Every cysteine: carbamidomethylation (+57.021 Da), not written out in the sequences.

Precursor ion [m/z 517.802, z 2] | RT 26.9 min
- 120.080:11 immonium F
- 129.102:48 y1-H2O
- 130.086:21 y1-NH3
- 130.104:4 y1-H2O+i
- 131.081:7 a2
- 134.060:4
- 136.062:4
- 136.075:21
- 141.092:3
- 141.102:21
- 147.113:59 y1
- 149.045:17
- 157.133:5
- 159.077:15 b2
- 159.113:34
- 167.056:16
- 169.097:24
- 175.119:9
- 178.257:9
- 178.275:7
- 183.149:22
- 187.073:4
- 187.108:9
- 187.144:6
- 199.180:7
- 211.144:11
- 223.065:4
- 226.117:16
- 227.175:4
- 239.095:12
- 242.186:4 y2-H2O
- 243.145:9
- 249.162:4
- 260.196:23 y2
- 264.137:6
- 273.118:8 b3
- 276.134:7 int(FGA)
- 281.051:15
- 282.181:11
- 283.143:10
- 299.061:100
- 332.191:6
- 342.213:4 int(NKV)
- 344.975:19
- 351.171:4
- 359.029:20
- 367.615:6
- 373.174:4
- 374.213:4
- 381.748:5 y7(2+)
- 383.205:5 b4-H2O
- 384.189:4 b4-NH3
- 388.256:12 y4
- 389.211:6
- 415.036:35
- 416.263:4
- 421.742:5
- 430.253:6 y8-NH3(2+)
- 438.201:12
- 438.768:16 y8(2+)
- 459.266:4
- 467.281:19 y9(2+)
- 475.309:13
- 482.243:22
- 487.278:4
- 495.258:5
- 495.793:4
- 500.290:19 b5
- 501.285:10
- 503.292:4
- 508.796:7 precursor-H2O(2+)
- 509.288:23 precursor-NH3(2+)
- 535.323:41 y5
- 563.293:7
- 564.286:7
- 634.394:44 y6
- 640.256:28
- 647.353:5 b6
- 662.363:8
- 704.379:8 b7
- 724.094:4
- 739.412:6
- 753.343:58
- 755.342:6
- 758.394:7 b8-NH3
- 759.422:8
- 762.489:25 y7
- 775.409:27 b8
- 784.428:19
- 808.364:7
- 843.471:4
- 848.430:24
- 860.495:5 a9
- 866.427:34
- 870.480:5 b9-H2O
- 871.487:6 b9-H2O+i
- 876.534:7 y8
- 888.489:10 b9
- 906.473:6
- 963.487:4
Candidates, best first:
- TGNKVFGALK	high, 99%
PTMs: none
Chemical formula: C47H79N13O13
Calculated mass: 1033.5920 Da
Matched intensity: 38%
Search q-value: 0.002
From protein: Large ribosomal subunit protein uL18 (Rpl5, P47962)
Taxon: Mus musculus
Observed mass: 1033.589 Da
Cleavage: one end was not made by the enzyme
Stretches of unproven order: none

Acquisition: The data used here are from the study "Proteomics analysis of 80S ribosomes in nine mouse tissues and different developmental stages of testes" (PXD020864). The sample was sourced from Mus musculus. Sample conditions: material: liver; time: adult; extract: 80S ribosome (monosome) proteins. Protein digestion was performed with trypsin. Instrument: Orbitrap Fusion Lumos (fragmentation by HCD).